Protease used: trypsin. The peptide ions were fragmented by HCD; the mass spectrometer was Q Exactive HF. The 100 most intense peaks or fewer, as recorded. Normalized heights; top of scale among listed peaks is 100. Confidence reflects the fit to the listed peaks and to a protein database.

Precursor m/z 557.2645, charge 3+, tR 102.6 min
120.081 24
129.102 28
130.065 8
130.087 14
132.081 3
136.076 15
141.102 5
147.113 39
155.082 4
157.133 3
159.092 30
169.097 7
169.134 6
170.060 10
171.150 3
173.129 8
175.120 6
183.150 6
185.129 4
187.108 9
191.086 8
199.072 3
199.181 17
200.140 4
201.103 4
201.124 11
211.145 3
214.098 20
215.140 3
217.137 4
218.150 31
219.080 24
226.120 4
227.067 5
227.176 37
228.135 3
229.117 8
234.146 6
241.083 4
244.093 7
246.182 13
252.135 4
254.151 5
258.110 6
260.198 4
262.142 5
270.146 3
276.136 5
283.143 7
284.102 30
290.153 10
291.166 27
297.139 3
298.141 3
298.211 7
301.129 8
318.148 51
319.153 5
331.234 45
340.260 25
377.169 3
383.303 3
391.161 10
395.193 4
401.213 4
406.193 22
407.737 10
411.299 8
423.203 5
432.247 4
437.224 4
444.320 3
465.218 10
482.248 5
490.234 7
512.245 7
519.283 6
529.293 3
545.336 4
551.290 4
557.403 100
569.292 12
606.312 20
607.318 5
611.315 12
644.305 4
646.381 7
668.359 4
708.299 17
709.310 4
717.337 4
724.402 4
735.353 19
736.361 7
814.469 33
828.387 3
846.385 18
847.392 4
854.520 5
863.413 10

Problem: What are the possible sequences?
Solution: M[Oxidation]AVFQDVQESIDGSK 0.99

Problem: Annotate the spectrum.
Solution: 120.081: F immonium, 129.102: y1-18, 130.087: y1-17, 147.113: y1, 155.082: b2-64, 191.086: a2, 219.080: b2, 234.146: y2, 254.151: b3-64, 290.153: a3, 291.166: y3, 318.148: b3, 319.153: b3 13C, 391.161: FQD internal, 406.193: y4, 423.203: y8-18^2+, 437.224: a4, 465.218: b4, 490.234: VFQD internal, 519.283: y5, 606.312: y6, 607.318: y6 13C, 644.305: b6-64, 708.299: b6, 717.337: y7-18, 735.353: y7, 736.361: y7 13C, 846.385: y8-17, 847.392: y8-17 13C, 863.413: y8

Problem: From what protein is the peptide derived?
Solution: Protein Skeletor (CELE_F20D1.3, Q93535, Caenorhabditis elegans), residues 28 to 42.

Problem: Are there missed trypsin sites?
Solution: No site was missed.